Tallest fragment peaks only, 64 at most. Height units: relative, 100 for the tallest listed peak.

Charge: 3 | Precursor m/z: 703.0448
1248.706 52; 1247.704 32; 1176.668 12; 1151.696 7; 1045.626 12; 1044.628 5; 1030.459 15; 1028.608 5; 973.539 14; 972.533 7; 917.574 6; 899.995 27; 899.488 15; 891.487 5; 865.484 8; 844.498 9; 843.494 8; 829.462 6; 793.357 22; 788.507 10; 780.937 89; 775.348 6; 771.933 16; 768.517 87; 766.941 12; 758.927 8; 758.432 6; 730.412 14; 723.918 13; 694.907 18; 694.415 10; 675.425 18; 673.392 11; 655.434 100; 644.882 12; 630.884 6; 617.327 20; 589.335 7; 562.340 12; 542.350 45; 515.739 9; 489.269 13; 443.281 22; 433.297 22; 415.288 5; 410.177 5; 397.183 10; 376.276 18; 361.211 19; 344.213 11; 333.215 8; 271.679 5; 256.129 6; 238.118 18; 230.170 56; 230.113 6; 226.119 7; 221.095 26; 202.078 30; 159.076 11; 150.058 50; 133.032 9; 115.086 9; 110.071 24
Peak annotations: b4 = 655.434; b13²⁺ = 780.937; b5 = 768.517; tag ion = 230.170; y1 = 150.058; b3 = 542.350; b16-H2O²⁺ M+1 = 899.995; y2 = 221.095; H immonium = 110.071; b2 = 443.281; PAS-H2O internal = 238.118; b13-H2O²⁺ = 771.933; b16-H2O²⁺ = 899.488; b12²⁺ = 723.918; b10²⁺ = 644.882; b11²⁺ = 673.392; SA internal = 159.076; b1 = 344.213; b9 = 1151.696; PQ internal = 226.119; b14²⁺ = 829.462; ASA internal = 230.113; PAS internal = 256.129; a2 = 415.288; HGTN internal = 410.177
Rank 1: (+229.16)-NVVLIPQSAHGTNPASAAM (confident, 99%)
PTMs: a TMT 6/10/11-plex tag on the N-terminus
Theoretical neutral mass: 2106.1095 Da
Share of listed intensity explained: 57%
Backbone bonds with an ion: 13 of 18
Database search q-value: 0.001
Neutral mass: 2106.113 Da
Termini: one end was not made by the enzyme
Order not shown by the fragments: P6-A9, A15-A17

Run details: organism=Chryseobacterium sp. P567. Conditions of this sample: strain: WX1; material: cells; time: 24 h; medium: doxycycline degradation medium. The peptides result from digestion with trypsin. Instrument: Orbitrap Exploris 480; fragmentation: HCD.